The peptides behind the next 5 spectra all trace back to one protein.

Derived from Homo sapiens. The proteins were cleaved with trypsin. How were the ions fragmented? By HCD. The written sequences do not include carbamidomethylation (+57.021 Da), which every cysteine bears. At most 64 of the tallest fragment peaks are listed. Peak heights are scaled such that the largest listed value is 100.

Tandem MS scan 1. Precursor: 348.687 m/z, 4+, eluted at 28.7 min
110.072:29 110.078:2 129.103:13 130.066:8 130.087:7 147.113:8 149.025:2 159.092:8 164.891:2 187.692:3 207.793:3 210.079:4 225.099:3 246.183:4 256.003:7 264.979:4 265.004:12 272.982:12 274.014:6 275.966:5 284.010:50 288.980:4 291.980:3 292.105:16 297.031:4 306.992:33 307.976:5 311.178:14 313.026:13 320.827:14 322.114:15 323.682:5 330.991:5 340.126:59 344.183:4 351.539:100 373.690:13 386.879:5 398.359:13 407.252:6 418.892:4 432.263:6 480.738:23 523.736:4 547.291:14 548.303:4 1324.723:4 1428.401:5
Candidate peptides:
1. HSDLRHVDWVK (firm, 99%)
Fragment assignments: 147.113 is y1, 246.183 is y2, 432.263 is y3, 547.291 is y4, 323.682 is y5^2, 351.539 is y8^3, 418.892 is y10^3, 225.099 is b2, 340.126 is b3, 373.690 is b6^2, 480.738 is b8^2, 320.827 is b8^3, 129.103 is y1-H2O, 130.087 is y1-NH3, 322.114 is b3-H2O, 344.183 is prec-H2O^4, 407.252 is LRH internal, 110.072 is H immonium, 159.092 is W immonium

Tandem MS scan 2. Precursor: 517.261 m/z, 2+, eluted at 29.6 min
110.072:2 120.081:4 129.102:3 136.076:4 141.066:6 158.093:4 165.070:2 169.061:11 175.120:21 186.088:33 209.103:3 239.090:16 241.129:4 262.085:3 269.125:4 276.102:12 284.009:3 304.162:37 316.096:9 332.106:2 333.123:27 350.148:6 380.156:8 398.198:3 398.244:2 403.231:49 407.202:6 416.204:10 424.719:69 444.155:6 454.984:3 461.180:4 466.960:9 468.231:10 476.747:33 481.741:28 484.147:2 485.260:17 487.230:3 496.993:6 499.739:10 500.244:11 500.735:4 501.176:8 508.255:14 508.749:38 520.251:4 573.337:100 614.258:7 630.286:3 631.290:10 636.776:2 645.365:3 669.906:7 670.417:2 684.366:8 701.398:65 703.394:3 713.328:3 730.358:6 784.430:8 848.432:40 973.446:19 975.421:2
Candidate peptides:
1. ANM[+15.9949]QGLVER (firm, 99%)
Fragment assignments: 175.120 is y1, 304.162 is y2, 403.231 is y3, 573.337 is y5, 701.398 is y6, 848.432 is y7, 424.719 is y7^2, 481.741 is y8^2, 186.088 is b2, 333.123 is b3, 461.180 is b4, 631.290 is b6, 730.358 is b7, 684.366 is y6-NH3, 784.430 is y7-CH4SO, 416.204 is y7-NH3^2, 169.061 is b2-NH3, 269.125 is b3-CH4SO, 316.096 is b3-NH3, 444.155 is b4-NH3, 501.176 is b5-NH3, 614.258 is b6-NH3, 713.328 is b7-NH3, 158.093 is a2, 485.260 is prec-CH4SO^2, 508.255 is prec-H2O^2, 508.749 is prec-NH3^2, 262.085 is NM[+15.9949] internal, 276.102 is M[+15.9949]Q internal, 398.244 is QGLV internal

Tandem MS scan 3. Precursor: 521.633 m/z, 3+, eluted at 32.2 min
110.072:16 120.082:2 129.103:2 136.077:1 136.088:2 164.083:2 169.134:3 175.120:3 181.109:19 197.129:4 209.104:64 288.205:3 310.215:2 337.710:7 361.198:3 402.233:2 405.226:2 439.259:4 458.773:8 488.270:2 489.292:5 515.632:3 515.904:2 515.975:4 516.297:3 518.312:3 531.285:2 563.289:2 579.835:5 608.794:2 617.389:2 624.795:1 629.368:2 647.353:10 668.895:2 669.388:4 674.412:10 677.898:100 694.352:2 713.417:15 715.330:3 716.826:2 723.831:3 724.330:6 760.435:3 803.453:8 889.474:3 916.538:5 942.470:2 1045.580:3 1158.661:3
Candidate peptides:
1. HAPVLELEGKKWR (firm, 99%)
Fragment assignments: 175.120 is y1, 361.198 is y2, 489.292 is y3, 617.389 is y4, 674.412 is y5, 337.710 is y5^2, 803.453 is y6, 402.233 is y6^2, 916.538 is y7, 458.773 is y7^2, 1045.580 is y8, 1158.661 is y9, 579.835 is y9^2, 629.368 is y10^2, 677.898 is y11^2, 713.417 is y12^2, 209.104 is b2, 405.226 is b4, 518.312 is b5, 647.353 is b6, 760.435 is b7, 889.474 is b8, 668.895 is y11-H2O^2, 669.388 is y11-NH3^2, 181.109 is a2, 515.632 is prec-H2O^3, 169.134 is PV-CO internal, 197.129 is PV internal, 310.215 is PVL internal, 439.259 is PVLE internal, 110.072 is H immonium

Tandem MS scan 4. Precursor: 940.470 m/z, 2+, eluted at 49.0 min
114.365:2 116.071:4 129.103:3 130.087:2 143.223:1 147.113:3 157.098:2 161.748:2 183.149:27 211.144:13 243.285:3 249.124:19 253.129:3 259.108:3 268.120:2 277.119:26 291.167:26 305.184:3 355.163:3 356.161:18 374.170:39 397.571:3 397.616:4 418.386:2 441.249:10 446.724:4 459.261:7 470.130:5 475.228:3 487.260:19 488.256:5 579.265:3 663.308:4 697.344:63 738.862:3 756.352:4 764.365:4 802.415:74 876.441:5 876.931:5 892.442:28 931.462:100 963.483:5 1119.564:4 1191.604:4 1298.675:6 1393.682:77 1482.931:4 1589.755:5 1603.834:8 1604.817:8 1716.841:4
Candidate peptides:
1. EFPIPEQFKTAWDGSK (firm, 99%)
Fragment assignments: 147.113 is y1, 291.167 is y3, 663.308 is y6, 764.365 is y7, 892.442 is y8, 446.724 is y8^2, 1393.682 is y12, 697.344 is y12^2, 1603.834 is y14, 802.415 is y14^2, 277.119 is b2, 374.170 is b3, 487.260 is b4, 1589.755 is b13, 129.103 is y1-H2O, 130.087 is y1-NH3, 259.108 is b2-H2O, 356.161 is b3-H2O, 249.124 is a2, 459.261 is a4, 931.462 is prec-H2O^2, 183.149 is PI-CO internal, 211.144 is PI internal, 355.163 is PEQ internal

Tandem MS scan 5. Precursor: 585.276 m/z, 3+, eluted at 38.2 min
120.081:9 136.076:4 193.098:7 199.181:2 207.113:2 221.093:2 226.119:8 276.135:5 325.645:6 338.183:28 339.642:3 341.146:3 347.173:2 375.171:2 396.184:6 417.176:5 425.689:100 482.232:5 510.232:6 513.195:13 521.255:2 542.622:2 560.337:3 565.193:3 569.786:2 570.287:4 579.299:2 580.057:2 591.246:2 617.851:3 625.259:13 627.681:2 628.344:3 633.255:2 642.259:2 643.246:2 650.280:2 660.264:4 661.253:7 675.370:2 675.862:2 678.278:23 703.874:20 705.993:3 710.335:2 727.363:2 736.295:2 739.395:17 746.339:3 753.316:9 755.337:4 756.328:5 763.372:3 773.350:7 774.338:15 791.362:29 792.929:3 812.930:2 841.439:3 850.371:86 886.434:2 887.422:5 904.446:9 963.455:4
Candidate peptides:
1. SSEM[+15.9949]NILIPQDGDYR (firm, 99%)
Fragment assignments: 338.183 is y2, 510.232 is y4, 625.259 is y5, 753.316 is y6, 850.371 is y7, 425.689 is y7^2, 963.455 is y8, 482.232 is y8^2, 565.193 is b5, 678.278 is b6, 791.362 is b7, 904.446 is b8, 736.295 is y6-NH3, 417.176 is y7-NH3^2, 660.264 is b6-H2O, 661.253 is b6-NH3, 727.363 is b7-CH4SO, 773.350 is b7-H2O, 774.338 is b7-NH3, 886.434 is b8-H2O, 887.422 is b8-NH3, 650.280 is a6, 763.372 is a7, 226.119 is PQ internal, 341.146 is PQD internal, 375.171 is M[+15.9949]NI internal, 513.195 is PQDGD internal, 136.076 is Y immonium

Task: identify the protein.
Adenylyl cyclase-associated protein 2 (CAP2, P40123).

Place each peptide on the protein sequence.
ANMQGLVER (2-10), HSDLRHVDWVK (176-186), HAPVLELEGKKWR (321-333), SSEMNILIPQDGDYR (437-451), EFPIPEQFKTAWDGSK (452-467).

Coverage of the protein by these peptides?
64 of 477 residues; coverage 13%.